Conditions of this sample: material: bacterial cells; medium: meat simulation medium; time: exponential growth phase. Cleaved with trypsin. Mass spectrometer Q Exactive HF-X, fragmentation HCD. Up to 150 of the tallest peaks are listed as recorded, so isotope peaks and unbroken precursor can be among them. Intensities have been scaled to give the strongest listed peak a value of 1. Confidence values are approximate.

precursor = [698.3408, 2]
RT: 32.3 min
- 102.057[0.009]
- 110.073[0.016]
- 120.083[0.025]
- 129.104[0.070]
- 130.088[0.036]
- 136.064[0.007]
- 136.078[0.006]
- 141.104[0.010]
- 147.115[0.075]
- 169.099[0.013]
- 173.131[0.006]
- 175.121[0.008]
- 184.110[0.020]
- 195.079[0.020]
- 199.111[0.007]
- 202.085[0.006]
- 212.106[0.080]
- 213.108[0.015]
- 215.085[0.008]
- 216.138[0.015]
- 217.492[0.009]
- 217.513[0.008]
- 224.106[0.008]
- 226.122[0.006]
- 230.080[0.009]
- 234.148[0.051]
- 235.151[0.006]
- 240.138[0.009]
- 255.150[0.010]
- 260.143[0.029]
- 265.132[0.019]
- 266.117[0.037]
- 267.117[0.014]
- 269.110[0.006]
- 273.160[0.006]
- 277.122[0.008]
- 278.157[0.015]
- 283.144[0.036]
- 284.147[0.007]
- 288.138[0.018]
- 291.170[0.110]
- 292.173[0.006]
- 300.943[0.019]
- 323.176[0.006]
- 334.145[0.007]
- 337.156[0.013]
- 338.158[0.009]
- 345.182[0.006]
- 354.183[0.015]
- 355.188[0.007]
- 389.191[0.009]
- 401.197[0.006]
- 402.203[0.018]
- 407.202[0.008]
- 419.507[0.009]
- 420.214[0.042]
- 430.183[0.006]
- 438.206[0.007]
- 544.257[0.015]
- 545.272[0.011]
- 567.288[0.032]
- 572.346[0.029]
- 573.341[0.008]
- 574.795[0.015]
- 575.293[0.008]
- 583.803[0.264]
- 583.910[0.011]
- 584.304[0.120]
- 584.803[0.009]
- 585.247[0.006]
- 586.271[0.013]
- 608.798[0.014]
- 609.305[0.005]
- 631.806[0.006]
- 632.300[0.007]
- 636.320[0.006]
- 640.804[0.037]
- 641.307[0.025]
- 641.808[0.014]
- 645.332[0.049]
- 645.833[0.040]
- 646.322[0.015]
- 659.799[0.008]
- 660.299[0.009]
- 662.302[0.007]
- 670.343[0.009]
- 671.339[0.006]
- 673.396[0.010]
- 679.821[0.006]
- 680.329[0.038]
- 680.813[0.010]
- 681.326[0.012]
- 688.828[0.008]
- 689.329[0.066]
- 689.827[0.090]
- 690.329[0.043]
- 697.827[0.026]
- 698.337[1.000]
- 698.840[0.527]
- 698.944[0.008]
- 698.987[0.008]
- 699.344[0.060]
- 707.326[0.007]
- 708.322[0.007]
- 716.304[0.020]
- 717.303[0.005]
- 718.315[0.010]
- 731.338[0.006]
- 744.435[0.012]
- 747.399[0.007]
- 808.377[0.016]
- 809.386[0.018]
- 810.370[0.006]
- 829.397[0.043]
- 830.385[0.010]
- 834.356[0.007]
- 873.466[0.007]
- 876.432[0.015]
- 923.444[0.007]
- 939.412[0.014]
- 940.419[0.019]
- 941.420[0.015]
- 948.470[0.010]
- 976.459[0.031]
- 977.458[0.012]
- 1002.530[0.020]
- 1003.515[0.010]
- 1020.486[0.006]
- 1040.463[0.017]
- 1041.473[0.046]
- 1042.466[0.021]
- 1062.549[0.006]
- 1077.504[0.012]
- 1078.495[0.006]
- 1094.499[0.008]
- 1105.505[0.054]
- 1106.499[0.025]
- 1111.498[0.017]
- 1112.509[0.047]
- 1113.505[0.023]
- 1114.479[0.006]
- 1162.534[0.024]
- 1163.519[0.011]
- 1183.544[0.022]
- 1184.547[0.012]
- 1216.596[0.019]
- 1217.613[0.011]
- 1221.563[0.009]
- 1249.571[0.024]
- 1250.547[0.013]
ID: NDSRNELFEGSK (0.99)
Formula: C57H90N18O23 | Precursor error: +17.5 ppm | Share of listed intensity explained: 66% | Taxon: Brochothrix thermosphacta | Precursor neutral mass: 1394.667 Da | Order not fixed by the main ion series: N1-D2, S3-E6
Interpreted peaks: 147.12 is y1; 234.15 is y2; 291.17 is y3; 420.21 is y4; 567.29 is y5; 583.80 is y10 2+; 230.08 is b2; 716.30 is b6; 829.40 is b7; 976.46 is b8; 1105.51 is b9; 1162.53 is b10; 1249.57 is b11; 129.10 is y1-H2O; 130.09 is y1-NH3; 216.14 is y2-H2O; 273.16 is y3-H2O; 402.20 is y4-H2O; 574.80 is y10-H2O 2+; 202.09 is a2; 948.47 is a8; 1077.50 is a9; 1221.56 is a11; 689.33 is p-H2O 2+; 689.83 is p-NH3 2+; 698.34 is p 2+; 277.12 is internal FE; 334.15 is internal FEG; 102.06 is imm E; 120.08 is imm F; 235.15 is y2 M+1; 292.17 is y3 M+1; 575.29 is y10-H2O 2+ M+1; 584.30 is y10 2+ M+1; 584.80 is y10 2+ M+2; 690.33 is p-NH3 2+ M+1; 698.84 is p 2+ M+1; 699.34 is p 2+ M+2; 717.30 is b6 M+1; 977.46 is b8 M+1; 1106.50 is b9 M+1